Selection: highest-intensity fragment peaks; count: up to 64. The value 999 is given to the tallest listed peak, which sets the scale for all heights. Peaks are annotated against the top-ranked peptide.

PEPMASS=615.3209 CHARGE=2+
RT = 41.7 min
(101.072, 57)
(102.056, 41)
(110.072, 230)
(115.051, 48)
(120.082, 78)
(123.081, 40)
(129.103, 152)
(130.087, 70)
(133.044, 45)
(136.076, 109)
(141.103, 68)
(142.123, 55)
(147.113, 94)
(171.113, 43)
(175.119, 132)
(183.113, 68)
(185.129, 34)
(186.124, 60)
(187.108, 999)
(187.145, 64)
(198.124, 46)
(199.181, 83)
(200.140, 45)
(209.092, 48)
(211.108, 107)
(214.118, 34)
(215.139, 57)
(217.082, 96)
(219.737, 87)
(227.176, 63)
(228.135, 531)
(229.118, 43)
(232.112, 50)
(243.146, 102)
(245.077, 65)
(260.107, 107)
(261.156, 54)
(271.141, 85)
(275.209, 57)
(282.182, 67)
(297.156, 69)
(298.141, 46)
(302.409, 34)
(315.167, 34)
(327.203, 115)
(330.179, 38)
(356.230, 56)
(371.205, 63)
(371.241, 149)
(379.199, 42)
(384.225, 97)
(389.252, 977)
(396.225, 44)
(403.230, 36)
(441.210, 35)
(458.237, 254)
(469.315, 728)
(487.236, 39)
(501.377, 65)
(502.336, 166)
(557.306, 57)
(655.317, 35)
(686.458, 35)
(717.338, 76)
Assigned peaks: 101.072: immonium Q | 133.044: immonium C(cam) | 187.108: y_2 | 200.140: a_2 | 211.108: b_2-NH3 | 228.135: b_2 | 297.156: y_3-H2O | 298.141: y_3-NH3 | 315.167: y_3 | 327.203: b_3 | 458.237: b_7++ | 487.236: b_4 | 557.306: y_4
Proposed peptide: LNVC[Carbamidomethyl]VSK[GG]QPA
How sure: secure
Close rivals: none
Mods: carbamidomethylation on C4 and a diglycine remnant of ubiquitin on K7
Molecular formula: C51H88N16O17S
Precursor mass error: +3.1 ppm
Cleavages seen: 6 of 9
Taxon: Homo sapiens
Residues whose order the peaks leave open: L1-N2, V5-S6, P9-A10

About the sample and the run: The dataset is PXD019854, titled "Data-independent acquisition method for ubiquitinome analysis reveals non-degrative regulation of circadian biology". The specimen is from Homo sapiens. Sample details: strain: U2OS; material: cells; treatment: MG132 (proteasome inhibitor); dose: 10 µM; time: 4 h; medium: DMEM with 10% fetal bovine serum; extract: diGly (K-ε-GG) antibody enrichment; fraction: pool P2. Proteolysis was carried out with trypsin. For these measurements the instrument was Q Exactive and fragmentation was done by HCD.